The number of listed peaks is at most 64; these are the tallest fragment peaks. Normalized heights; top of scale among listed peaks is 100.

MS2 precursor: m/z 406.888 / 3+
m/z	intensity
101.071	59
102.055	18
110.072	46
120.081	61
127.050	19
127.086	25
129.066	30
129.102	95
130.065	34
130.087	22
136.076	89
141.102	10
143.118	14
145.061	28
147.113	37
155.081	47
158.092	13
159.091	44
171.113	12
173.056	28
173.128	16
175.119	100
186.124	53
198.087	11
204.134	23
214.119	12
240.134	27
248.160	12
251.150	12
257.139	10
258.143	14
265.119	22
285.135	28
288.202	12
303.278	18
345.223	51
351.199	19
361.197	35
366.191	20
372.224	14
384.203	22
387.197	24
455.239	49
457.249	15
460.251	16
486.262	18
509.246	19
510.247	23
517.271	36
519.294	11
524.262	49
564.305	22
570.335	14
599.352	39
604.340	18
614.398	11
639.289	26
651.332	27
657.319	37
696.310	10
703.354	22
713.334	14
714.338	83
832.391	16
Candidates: {"HFVALSTNTTK": "99%"}
Modified residues: none
Monoisotopic mass: 1217.6404 Da
Explained intensity: 24%
Backbone bonds with an ion: 7 of 10
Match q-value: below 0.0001
From protein: Glucose-6-phosphate isomerase (GPI, P06744)
Residues: 242-252
Taxon: Homo sapiens
Stretches of unproven order: H1-F2, T7-T9
Fragment assignments:
* 110.072 = imm H
* 120.081 = imm F
* 129.102 = y_1-H2O+
* 130.087 = y_1-NH3+
* 147.113 = y_1+
* 248.160 = y_2+
* 257.139 = a_2+
* 285.135 = b_2+
* 366.191 = b_3-H2O+
* 384.203 = b_3+
* 455.239 = b_4+
* 564.305 = y_5+
* 651.332 = y_6+

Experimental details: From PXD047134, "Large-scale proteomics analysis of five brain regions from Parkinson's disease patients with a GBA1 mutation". Species sampled: Homo sapiens. Recorded for this sample: material: brain tissue; clinical group: control. The peptides result from digestion with trypsin. Measured on Q Exactive HF (HCD).